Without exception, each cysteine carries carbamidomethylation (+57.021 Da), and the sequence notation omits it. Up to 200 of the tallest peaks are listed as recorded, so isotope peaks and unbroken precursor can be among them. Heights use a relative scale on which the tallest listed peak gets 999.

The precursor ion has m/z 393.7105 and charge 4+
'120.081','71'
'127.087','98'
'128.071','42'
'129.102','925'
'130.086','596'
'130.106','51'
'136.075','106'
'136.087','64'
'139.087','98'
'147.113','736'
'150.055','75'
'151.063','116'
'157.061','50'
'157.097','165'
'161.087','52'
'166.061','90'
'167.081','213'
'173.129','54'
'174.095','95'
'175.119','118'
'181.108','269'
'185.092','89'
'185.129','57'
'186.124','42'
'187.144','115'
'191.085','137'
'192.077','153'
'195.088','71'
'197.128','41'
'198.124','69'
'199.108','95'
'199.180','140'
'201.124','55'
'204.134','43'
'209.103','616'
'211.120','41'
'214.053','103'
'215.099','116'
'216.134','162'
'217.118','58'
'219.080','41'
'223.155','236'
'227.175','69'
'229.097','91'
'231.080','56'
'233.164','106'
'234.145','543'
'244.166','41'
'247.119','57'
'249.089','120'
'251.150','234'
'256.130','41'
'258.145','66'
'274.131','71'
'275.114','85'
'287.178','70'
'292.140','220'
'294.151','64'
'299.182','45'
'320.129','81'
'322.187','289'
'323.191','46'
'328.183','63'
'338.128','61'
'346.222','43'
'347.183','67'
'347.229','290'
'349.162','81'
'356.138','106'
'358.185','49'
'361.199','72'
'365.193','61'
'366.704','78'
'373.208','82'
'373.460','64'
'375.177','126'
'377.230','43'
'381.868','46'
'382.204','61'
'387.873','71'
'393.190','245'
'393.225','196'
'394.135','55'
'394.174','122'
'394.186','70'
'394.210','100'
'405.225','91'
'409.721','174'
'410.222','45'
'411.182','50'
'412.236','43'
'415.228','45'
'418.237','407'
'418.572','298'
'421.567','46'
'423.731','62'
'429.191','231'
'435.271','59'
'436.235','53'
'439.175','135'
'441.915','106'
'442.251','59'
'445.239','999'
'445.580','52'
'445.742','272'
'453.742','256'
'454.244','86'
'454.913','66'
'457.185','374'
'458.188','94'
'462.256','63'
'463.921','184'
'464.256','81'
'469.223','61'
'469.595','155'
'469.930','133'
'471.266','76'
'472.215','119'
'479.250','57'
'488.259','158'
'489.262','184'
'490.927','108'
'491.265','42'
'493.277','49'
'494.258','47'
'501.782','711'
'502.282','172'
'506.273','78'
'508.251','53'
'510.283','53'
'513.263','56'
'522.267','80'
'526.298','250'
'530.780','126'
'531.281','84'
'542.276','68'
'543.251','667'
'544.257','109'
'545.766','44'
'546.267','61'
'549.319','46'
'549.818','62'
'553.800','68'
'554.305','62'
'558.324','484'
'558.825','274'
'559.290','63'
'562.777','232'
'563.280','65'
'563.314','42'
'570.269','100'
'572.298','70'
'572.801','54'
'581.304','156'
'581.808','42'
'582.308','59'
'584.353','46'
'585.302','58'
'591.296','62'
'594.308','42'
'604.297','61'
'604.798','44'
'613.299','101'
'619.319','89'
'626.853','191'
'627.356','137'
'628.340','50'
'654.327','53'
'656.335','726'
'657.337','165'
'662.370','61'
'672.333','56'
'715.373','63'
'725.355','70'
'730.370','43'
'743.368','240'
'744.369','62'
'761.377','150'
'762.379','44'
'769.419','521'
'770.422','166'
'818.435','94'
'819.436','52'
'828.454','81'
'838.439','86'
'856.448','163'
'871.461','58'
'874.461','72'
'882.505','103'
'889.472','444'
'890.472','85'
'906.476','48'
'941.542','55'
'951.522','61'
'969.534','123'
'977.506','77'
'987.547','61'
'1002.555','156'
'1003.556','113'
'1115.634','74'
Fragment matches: y1 (147.113), y2 (234.145), y3 (347.229), y4 (462.256), y5 (591.296), y7 (818.435), y7(2+) (409.721), y8 (889.472), y8(2+) (445.239), y9 (1002.555), y9(2+) (501.782), y10 (1115.634), y10(2+) (558.324), y11(2+) (626.853), y11(3+) (418.237), y12(2+) (662.370), y12(3+) (441.915), y13(3+) (490.927), b2 (249.089), b3 (320.129), b4 (457.185), b4(2+) (229.097), b5 (570.269), b11(2+) (613.299), y1-H2O (129.102), y1-NH3 (130.086), y2-H2O (216.134), y2-NH3 (217.118), y6-NH3 (730.370), y6-H2O(2+) (365.193), y8-H2O (871.461), y8-H2O(2+) (436.235), y10-H2O(2+) (549.319), b2-CH4SO (185.092), b2-H2O (231.080), b3-CH4SO (256.130), b4-CH4SO (393.190), b4-H2O (439.175), b5-CH4SO (506.273), b11-H2O(2+) (604.297), a4 (429.191), a5 (542.276), AAR internal (299.182), AHL internal (322.187), M(ox)AH internal (356.138), AHLL internal (435.271), M(ox)AHL internal (469.223), ARED internal (472.215), y1-H2O M+1 (130.106), AHL internal M+1 (323.191), y7(2+) M+1 (410.222), y11(3+) M+1 (418.572), y12(3+) M+1 (442.251), y8(2+) M+1 (445.742), b4 M+1 (458.188), y13(3+) M+1 (491.265), y9(2+) M+1 (502.282), y10-H2O(2+) M+1 (549.818), y10(2+) M+1 (558.825), b11-H2O(2+) M+1 (604.798), y11(2+) M+1 (627.356), y7 M+1 (819.436), y8 M+1 (890.472), y9 M+1 (1003.556)
Best candidate: TM(ox)AHLLAAREDLSK 0.99
Modified residues: oxidation on M2 | Calculated mass: 1570.8137 Da | Precursor error: -0.5 ppm | Explained intensity: 45% | Species: Homo sapiens | Stretches of unproven order: A8-R9

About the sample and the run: Organism of origin: Homo sapiens. Sample details: clinical group: histologically normal; time: fetal; material: testis; extract: basic reversed-phase peptide fractionation; method: basic reversed-phase fractionation, LTQ Orbitrap Elite; fraction: 11. The fragmentation method was HCD.